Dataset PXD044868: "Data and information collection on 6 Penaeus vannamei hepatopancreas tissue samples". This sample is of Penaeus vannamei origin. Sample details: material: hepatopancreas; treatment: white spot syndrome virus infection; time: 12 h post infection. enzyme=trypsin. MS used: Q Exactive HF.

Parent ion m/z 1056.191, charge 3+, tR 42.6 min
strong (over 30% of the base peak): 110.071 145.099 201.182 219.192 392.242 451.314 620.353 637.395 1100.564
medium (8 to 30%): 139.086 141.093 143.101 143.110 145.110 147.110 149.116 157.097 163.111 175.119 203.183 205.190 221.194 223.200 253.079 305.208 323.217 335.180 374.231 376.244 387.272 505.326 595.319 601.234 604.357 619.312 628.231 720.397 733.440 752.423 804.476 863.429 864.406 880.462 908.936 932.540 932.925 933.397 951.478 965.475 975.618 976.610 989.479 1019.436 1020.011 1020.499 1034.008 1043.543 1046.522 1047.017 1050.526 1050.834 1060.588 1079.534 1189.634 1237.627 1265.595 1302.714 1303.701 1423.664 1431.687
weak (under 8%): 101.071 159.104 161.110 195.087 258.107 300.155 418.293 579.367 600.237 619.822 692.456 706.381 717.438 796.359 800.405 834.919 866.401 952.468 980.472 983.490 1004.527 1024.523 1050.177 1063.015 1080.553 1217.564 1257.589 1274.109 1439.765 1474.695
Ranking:
  [iTRAQ8plex]-SLDLAQQELHC[Carbamidomethyl]C[Carbamidomethyl]GIHGYQDWK[iTRAQ8plex]	0.99
PTMs: an iTRAQ 8-plex tag on the N-terminus, carbamidomethylation on C11, carbamidomethylation on C12 and an iTRAQ 8-plex tag on K21
Formula: C124[13C]14H212N38[15N]2O41S2
Calculated monoisotopic mass: 3165.5585 Da
Matched intensity: 45%
Cleavages seen: 18 of 20
From protein: Tetraspanin (C7M84_010171, A0A0P0C4Q7)
Protein positions: 131-151
Measured neutral mass: 3165.551 Da
Interpreted peaks: {"y1": 451.314, "y2": 637.395, "y3": 752.423, "y5": 1043.543, "y6": 1100.564, "y7": 1237.627, "y7^2+": 619.312, "y11^2+": 864.406, "y12^2+": 932.925, "y13^2+": 989.479, "y17^2+": 1217.564, "y18^2+": 1274.109, "b1": 392.242, "b2": 505.326, "b3": 620.353, "b4": 733.440, "b5": 804.476, "b6": 932.540, "b7": 1060.588, "b8": 1189.634, "b9": 1302.714, "b10": 1439.765, "b10^2+": 720.397, "b11^2+": 800.405, "b13^2+": 908.936, "b14^2+": 965.475, "b15^2+": 1034.008, "b19^2+": 1265.595, "y13-H2O^2+": 980.472, "prec-H2O^3+": 1050.177, "prec-NH3^3+": 1050.526, "internal HG": 195.087, "internal QE": 258.107, "internal DLA": 300.155, "imm Q": 101.071, "imm H": 110.071}